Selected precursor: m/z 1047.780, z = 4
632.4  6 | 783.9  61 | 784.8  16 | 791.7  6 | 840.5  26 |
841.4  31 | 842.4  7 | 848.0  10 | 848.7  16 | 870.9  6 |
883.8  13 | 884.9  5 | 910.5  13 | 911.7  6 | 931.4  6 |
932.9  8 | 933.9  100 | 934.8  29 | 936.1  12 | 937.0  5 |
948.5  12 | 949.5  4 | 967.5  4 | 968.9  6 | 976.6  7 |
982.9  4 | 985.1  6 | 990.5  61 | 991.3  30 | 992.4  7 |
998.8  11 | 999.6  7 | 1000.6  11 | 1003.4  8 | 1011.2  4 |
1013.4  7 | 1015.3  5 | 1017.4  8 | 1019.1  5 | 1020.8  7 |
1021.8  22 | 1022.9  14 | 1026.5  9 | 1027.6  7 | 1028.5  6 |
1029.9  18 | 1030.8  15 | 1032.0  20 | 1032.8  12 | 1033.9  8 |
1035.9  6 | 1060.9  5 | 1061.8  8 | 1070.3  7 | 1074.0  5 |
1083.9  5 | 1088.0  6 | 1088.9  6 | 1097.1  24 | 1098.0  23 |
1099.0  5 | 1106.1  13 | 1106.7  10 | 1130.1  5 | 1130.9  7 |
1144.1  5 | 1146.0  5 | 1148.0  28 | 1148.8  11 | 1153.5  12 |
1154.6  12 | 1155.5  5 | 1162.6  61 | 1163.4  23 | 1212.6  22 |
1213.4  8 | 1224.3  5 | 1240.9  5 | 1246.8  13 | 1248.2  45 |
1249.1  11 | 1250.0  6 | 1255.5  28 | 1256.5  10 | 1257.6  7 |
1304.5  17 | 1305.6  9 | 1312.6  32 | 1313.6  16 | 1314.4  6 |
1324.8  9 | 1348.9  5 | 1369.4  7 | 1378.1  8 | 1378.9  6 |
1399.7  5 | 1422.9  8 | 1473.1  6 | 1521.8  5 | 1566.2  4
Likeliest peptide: RPASNM(+15.99)DPYVVTSM(+15.99)IAETTILWNPPTETENVVKPINK
Certainty: probable, 90%
Elemental formula: C184H295N47O60S2
Matched intensity: 23%
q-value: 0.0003
Measured neutral mass: 4187.091 Da
Assignments: 783.9 = y14++, 840.5 = y15++, 848.0 = b15++, 933.9 = y16++, 998.8 = b18++, 1148.0 = y20++, 1212.6 = y21++, 1255.5 = b22++, 1304.5 = y23++, 1378.1 = y24++

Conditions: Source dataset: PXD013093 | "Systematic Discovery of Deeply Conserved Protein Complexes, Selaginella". The biological source of the sample is Selaginella moellendorffii. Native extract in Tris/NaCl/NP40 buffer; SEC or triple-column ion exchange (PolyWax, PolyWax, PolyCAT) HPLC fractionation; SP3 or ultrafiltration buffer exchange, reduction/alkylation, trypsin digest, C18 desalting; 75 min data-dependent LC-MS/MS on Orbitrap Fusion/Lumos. Sample details: run type: fraction series; material: green tissue; extract: native protein extract, size exclusion chromatography; fraction: SEC fraction 05. Proteins were subjected to digestion with trypsin. The experiment used Orbitrap Fusion Lumos as its mass spectrometer. Low-resolution MS/MS; allow 0.5 m/z on fragment masses.